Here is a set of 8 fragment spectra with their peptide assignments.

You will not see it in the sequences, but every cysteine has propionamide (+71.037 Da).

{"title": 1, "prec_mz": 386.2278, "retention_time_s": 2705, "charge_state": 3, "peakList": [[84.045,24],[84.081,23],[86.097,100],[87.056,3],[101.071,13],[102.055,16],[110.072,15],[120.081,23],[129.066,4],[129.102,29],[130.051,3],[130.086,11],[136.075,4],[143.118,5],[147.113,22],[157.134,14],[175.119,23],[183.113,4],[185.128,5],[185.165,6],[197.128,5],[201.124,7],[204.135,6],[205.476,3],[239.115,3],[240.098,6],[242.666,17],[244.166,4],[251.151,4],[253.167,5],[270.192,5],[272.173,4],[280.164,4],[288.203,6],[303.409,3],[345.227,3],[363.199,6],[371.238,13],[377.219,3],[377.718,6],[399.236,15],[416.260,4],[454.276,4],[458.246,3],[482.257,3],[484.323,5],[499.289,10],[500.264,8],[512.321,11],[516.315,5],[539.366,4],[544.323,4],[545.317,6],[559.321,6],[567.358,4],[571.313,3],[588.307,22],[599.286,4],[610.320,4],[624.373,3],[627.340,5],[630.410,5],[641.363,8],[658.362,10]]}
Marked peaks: 86.097: imm L/I, 129.102: y1-H2O, 84.045: imm E-H2O, 84.081: imm K-NH3, 147.113: y1, 102.055: imm E, 399.236: b3, 101.071: imm Q, 371.238: a3, 512.321: b4, 130.086: y1-NH3, 499.289: y4-NH3, 641.363: b5, 484.323: a4, 270.192: b2, 253.167: b2-NH3, 516.315: y4
Interpretation: LREIEQQIK (almost certain)
Modified residues: none | Backbone bonds with an ion: 5 of 8 | Neutral mass: 1155.662 Da

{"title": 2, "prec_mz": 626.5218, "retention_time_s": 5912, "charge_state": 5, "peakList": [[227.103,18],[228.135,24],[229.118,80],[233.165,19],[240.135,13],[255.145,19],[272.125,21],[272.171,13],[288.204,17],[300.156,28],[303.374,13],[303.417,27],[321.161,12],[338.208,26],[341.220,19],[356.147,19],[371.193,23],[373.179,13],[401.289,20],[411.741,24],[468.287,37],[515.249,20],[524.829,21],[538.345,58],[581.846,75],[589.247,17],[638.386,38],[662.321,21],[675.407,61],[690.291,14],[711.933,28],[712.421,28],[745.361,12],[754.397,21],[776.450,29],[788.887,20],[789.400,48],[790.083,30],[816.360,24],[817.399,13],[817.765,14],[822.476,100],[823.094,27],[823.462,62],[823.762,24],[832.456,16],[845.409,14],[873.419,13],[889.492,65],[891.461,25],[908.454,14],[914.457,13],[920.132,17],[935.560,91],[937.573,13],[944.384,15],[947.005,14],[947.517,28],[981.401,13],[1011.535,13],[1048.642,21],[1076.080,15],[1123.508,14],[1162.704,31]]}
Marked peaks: 822.476: y6, 935.560: y7, 229.118: b2, 581.846: y9^2, 889.492: y14^2, 675.407: y5, 538.345: y4, 789.400: y19^3, 638.386: y10^2, 468.287: y7^2, 1162.704: y9, 776.450: y12^2, 300.156: b3, 711.933: y11^2, 823.094: y20^3, 338.208: y5^2, 228.135: LN internal, 411.741: y6^2, 371.193: b4, 272.125: EAA internal, 524.829: y8^2, 662.321: b7, 1048.642: y8, 515.249: b6, 401.289: y3, 356.147: PEE internal, 341.220: LNI internal, 227.103: PE internal, 920.132: y23^3, 288.204: y2, 832.456: y13-NH3^2, 947.005: y15^2, 745.361: b8-H2O
Interpretation: VEAASGFTSEEKDPEEFLNILFHHILR (almost certain)
Modified residues: none | Backbone bonds with an ion: 19 of 26 | Neutral mass: 3127.573 Da

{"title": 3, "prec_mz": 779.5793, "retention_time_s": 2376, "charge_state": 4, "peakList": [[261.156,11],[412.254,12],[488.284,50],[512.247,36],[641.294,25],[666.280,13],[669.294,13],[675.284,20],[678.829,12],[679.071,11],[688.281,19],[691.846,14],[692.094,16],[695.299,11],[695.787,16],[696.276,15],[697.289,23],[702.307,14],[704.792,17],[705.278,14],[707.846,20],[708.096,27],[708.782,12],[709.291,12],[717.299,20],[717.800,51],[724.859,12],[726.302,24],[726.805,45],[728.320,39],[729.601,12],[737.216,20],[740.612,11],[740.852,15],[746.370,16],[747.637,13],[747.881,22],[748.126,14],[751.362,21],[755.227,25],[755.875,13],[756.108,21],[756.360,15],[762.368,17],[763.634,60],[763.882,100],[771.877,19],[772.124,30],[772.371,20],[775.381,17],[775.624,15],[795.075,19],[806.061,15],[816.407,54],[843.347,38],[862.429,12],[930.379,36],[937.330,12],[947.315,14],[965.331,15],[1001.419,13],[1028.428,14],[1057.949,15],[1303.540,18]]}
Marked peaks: 728.320: y6, 843.347: y7, 930.379: y8, 512.247: y4, 641.294: y5, 1303.540: y12, 1057.949: b19^2, 1028.428: y19^2, 702.307: b6, 1001.419: y9
Interpretation: NKDQSEQETSDADQHVTSNASDSESSYR (highly likely)
Modified residues: none | Backbone bonds with an ion: 9 of 27 | Neutral mass: 3114.288 Da

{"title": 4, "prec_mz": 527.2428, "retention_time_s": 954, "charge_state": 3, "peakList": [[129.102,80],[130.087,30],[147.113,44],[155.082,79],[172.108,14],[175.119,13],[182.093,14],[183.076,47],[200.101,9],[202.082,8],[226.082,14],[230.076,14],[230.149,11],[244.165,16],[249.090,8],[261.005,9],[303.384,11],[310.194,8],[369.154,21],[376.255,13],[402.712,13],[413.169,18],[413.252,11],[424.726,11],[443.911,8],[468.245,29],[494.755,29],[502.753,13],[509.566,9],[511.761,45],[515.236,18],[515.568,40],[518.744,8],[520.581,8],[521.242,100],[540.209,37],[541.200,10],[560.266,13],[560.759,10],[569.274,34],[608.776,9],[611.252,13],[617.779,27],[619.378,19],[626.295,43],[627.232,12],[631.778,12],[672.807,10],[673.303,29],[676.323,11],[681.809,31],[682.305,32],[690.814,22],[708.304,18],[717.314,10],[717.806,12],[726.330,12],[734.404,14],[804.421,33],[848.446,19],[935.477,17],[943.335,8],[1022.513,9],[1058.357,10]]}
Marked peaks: 521.242: precursor-H2O^3, 129.102: y1-H2O, 183.076: b2-NH3, 511.761: y9^2, 147.113: y1, 626.295: y11^2, 540.209: b5-H2O, 569.274: y10^2, 682.305: y12-NH3^2, 681.809: y12-H2O^2, 130.087: y1-NH3, 468.245: y8^2, 617.779: y11-NH3^2, 690.814: y12^2, 619.378: y5, 848.446: y7, 708.304: b13-H2O^2, 935.477: y8, 244.165: y4-NH3^2, 182.093: b2-H2O, 734.404: y6, 230.076: ND internal, 172.108: a2, 560.266: y10-H2O^2, 502.753: y9-H2O^2, 376.255: y3, 627.232: b6-H2O, 726.330: y13^2, 230.149: KT internal, 424.726: y7^2, 560.759: y10-NH3^2, 1058.357: b10-H2O, 717.314: b13^2, 200.101: b2, 1022.513: y9, 202.082: SN internal, 310.194: y5^2, 943.335: b9-H2O
Interpretation: QAENDSSNDDKTKK (almost certain)
Modified residues: none | Backbone bonds with an ion: 11 of 13 | Neutral mass: 1578.707 Da

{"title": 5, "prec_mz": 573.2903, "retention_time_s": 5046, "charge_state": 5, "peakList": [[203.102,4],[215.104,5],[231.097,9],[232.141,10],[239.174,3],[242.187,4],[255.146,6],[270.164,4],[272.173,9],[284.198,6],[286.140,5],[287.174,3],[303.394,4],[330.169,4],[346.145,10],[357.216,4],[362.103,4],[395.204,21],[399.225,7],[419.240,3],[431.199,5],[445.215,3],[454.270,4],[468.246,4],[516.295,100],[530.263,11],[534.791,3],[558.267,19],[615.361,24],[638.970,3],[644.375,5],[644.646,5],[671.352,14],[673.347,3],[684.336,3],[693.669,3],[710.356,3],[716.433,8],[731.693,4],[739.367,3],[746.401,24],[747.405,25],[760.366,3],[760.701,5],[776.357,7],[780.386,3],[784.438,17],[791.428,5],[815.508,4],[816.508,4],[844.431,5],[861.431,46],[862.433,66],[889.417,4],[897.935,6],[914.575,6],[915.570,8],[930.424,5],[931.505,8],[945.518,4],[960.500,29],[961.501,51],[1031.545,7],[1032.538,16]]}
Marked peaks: 395.204: y3, 558.267: y4, 784.438: y6, 671.352: y5, 232.141: y2, 931.505: y7, 897.935: b15^2, 644.646: b16^3, 760.701: y18^3 iso1, 844.431: y13^2, 242.187: b2, 889.417: b15-NH3^2, 357.216: b3, 780.386: y12^2, 673.347: y10^2, 534.791: y8^2, 760.366: y18^3, 693.669: b17^3
Interpretation: LKDVQSM(ox)DELKDVYNHFLLYYGR (almost certain)
Modified residues: oxidation on M7 | Backbone bonds with an ion: 13 of 22 | Neutral mass: 2861.415 Da

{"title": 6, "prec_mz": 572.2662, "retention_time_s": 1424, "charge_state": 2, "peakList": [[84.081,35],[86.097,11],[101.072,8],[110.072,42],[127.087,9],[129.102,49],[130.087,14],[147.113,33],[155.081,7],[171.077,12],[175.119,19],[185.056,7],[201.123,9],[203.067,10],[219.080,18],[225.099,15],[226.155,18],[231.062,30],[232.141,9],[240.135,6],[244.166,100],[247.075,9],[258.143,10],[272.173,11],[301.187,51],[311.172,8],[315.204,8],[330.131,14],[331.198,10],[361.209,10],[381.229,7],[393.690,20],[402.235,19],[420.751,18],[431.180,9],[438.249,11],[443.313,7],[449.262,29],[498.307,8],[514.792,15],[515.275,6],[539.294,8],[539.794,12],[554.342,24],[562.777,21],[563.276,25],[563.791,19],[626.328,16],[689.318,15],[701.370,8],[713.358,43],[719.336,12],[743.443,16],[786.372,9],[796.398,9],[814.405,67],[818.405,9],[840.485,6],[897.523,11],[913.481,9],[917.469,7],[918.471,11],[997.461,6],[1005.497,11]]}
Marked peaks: 814.405: y8, 129.102: y1-H2O, 713.358: y7, 110.072: imm H, 84.081: imm K-NH3, 147.113: y1, 231.062: b2, 626.328: y6, 130.087: y1-NH3, 330.131: b3, 438.249: y4, 203.067: a2, 796.398: y8-H2O, 431.180: b4, 913.481: y9, 539.294: y5, 381.229: y3
Interpretation: DDVTSSTGPHK (highly likely)
Modified residues: none | Backbone bonds with an ion: 8 of 10 | Neutral mass: 1142.518 Da

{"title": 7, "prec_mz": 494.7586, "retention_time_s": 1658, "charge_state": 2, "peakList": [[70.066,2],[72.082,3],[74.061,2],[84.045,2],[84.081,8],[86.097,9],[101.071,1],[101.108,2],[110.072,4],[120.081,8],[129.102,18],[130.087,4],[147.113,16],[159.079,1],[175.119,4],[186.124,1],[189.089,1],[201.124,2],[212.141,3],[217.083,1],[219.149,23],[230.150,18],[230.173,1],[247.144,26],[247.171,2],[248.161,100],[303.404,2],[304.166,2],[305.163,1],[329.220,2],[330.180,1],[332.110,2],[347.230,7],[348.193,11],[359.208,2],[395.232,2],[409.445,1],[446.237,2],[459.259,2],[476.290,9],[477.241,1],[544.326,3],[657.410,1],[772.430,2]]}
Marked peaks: 86.097: imm L/I, 84.081: imm K-NH3, 175.119: y1, 544.326: y5, 70.066: imm P, 772.430: y7, 332.110: b3, 101.108: imm K, 359.208: y3, 84.045: imm E-H2O, 189.089: a2, 657.410: y6, 217.083: b2
Interpretation: SEDLGKPSR (highly likely)
Modified residues: none | Backbone bonds with an ion: 5 of 8 | Neutral mass: 987.503 Da

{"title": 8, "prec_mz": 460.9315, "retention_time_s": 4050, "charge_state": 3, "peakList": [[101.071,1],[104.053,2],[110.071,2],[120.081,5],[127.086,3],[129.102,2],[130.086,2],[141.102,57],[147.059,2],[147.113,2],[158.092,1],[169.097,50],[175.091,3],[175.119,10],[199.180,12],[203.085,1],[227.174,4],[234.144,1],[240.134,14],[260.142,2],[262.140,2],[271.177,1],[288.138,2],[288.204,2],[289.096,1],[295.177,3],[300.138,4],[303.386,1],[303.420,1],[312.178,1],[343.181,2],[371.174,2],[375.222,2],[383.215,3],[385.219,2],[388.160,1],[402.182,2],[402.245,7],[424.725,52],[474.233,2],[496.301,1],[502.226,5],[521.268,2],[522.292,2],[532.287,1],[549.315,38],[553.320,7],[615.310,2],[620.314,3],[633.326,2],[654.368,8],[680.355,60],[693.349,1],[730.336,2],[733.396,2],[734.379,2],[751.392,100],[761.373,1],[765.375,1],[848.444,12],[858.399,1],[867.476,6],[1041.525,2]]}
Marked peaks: 199.180: a2, 175.119: y1, 654.368: y6, 553.320: y5, 867.476: y8, 227.174: b2, 383.215: y3, 521.268: y9^2, 1041.525: y9, 110.071: imm H, 312.178: y2, 496.301: y4, 158.092: y1-NH3
Interpretation: LIICNVTGIAHR (highly likely)
Modified residues: only the fixed ones | Backbone bonds with an ion: 9 of 11 | Neutral mass: 1379.773 Da

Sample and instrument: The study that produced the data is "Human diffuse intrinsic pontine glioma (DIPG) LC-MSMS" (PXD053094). Sampled organism(s): Homo sapiens. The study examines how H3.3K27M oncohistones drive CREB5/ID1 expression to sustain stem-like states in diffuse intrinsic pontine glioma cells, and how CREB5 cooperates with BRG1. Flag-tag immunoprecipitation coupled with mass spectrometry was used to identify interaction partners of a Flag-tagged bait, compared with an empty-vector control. Experimental condition: material: anti-Flag immunoprecipitate from whole-cell lysate; extract: Flag affinity pull-down, SDS-PAGE gel bands. Cleaved with trypsin. The instrument in this experiment was Q Exactive HF; ions were fragmented by HCD.